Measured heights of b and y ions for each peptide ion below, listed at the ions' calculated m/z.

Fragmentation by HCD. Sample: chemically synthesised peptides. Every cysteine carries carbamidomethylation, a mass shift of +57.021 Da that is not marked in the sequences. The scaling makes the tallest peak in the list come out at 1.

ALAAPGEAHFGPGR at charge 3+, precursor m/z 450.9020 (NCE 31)
(175.1190, 0.041) y1
(185.1284, 0.231) b2
(256.1656, 0.135) b3
(327.2027, 0.016) b4
(329.1932, 0.028) y3
(335.6746, 0.031) y6^2
(371.1932, 0.030) y7^2
(386.2146, 0.112) y4
(435.7145, 0.020) y8^2
(464.2252, 0.121) y9^2
(512.7516, 1.000) y10^2
(533.2831, 0.140) y5
(548.2701, 0.117) y11^2
(583.7887, 0.065) y12^2
(670.3420, 0.104) y6
(741.3791, 0.060) y7
(870.4217, 0.021) y8
(927.4431, 0.058) y9
(1024.4958, 0.050) y10

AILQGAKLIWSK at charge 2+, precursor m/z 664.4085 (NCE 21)
(147.1128, 0.164) y1
(185.1284, 0.248) b2
(234.1448, 0.248) y2
(298.2125, 0.155) b3
(420.2242, 0.294) y3
(426.2711, 0.098) b4
(515.8058, 0.308) y9^2
(533.3082, 0.139) y4
(554.3297, 0.060) b6
(572.3478, 1.000) y10^2
(628.8899, 0.098) y11^2
(646.3923, 0.089) y5
(795.5087, 0.047) b8
(902.5458, 0.481) y8
(908.5928, 0.246) b9
(1030.6044, 0.192) y9
(1094.6721, 0.161) b10
(1143.6885, 0.138) y10
(1181.7041, 0.060) b11

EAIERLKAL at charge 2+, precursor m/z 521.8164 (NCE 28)
(132.1019, 0.159) y1
(201.0870, 0.328) b2
(203.1390, 0.510) y2
(300.7132, 0.012) y5^2
(314.1711, 0.051) b3
(331.2340, 0.117) y3
(365.2345, 0.035) y6^2
(420.7505, 0.110) b7^2
(421.7766, 0.296) y7^2
(443.2137, 0.016) b4
(444.3181, 0.040) y4
(456.2691, 1.000) b8^2
(457.2951, 0.279) y8^2
(599.3148, 0.074) b5
(600.4191, 0.154) y5
(712.3988, 0.166) b6
(729.4617, 0.469) y6
(840.4938, 0.522) b7
(842.5458, 0.444) y7
(911.5309, 0.078) b8
(913.5829, 0.068) y8

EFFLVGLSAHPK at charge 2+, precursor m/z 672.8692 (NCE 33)
(147.1128, 0.064) y1
(244.1656, 0.248) y2
(277.1183, 0.677) b2
(355.2032, 0.013) y7^2
(381.2245, 0.146) y3
(404.7374, 0.021) y8^2
(424.1867, 0.527) b3
(452.2616, 0.050) y4
(461.2794, 0.024) y9^2
(534.8137, 0.026) y10^2
(537.2708, 0.089) b4
(539.2936, 0.195) y5
(608.3478, 0.026) y11^2
(636.3392, 0.025) b5
(652.3777, 0.112) y6
(693.3607, 0.021) b6
(709.3992, 1.000) y7
(808.4676, 0.625) y8
(921.5516, 0.262) y9
(1068.6200, 0.158) y10
(1101.5728, 0.017) b10

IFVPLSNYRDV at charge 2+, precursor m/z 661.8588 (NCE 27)
(261.1598, 0.625) b2
(360.2282, 0.112) b3
(389.2143, 0.007) y3
(457.2809, 0.007) b4
(482.2484, 0.474) y8^2
(531.7825, 0.174) y9^2
(552.2776, 0.008) y4
(570.3650, 0.003) b5
(603.3193, 0.004) b10^2
(666.3206, 0.025) y5
(753.3526, 0.089) y6
(866.4366, 0.047) y7
(963.4894, 1.000) y8
(1062.5579, 0.125) y9
(1209.6262, 0.019) y10

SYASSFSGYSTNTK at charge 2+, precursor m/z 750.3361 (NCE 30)
(147.1128, 0.046) y1
(248.1605, 0.044) y2
(251.1026, 1.000) b2
(322.1397, 0.442) b3
(362.2034, 0.119) y3
(409.1718, 0.101) b4
(463.2511, 0.120) y4
(496.2038, 0.022) b5
(502.7378, 0.014) y9^2
(550.2831, 0.263) y5
(643.2722, 0.015) b6
(713.3464, 0.120) y6
(770.3679, 0.491) y7
(857.4000, 0.773) y8
(1004.4683, 0.503) y9
(1091.5004, 0.505) y10
(1178.5323, 0.634) y11
(1249.5696, 0.500) y12

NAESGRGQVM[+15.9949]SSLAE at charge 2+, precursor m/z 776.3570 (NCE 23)
(148.0604, 0.085) y1
(186.0873, 0.183) b2
(219.0975, 0.245) y2
(315.1299, 0.126) b3
(332.1816, 0.155) y3
(402.1619, 0.045) b4
(419.2137, 0.066) y4
(506.2457, 0.137) y5
(523.7378, 0.133) b10^2
(567.2538, 0.153) b11^2
(610.7698, 0.429) b12^2
(619.2957, 0.049) y12^2
(667.3119, 0.669) b13^2
(683.8170, 0.118) y13^2
(702.8304, 1.000) b14^2
(719.3356, 0.041) y14^2
(752.3495, 0.104) y7
(800.3646, 0.130) b8
(899.4330, 0.351) b9
(937.4295, 0.043) y9
(1046.4684, 0.208) b10
(1133.5004, 0.085) b11
(1150.5521, 0.062) y11
(1220.5325, 0.185) b12
(1237.5841, 0.183) y12
(1333.6165, 0.108) b13
(1366.6267, 0.032) y13

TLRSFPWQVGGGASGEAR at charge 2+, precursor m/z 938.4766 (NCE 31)
(175.1190, 0.669) y1
(215.1390, 0.119) b2
(246.1561, 1.000) y2
(371.2401, 0.255) b3
(432.2201, 0.091) y4
(458.2722, 0.174) b4
(519.2521, 0.066) y5
(590.2892, 0.064) y6
(605.3406, 0.295) b5
(636.3100, 0.079) y13^2
(647.3107, 0.070) y7
(704.3322, 0.090) y8
(761.3536, 0.447) y9
(815.9023, 0.061) b16^2
(831.4108, 0.155) y16^2
(860.4221, 0.370) y10
(887.9528, 0.109) y17^2
(888.4727, 0.195) b7
(988.4807, 0.281) y11
(1016.5312, 0.198) b8
(1115.5996, 0.271) b9
(1172.6211, 0.113) b10
(1174.5599, 0.153) y12
(1271.6127, 0.948) y13
(1357.7012, 0.079) b13
(1418.6812, 0.198) y14
(1501.7546, 0.095) b15
(1505.7131, 0.372) y15
(1630.7972, 0.659) b16
(1701.8344, 0.142) b17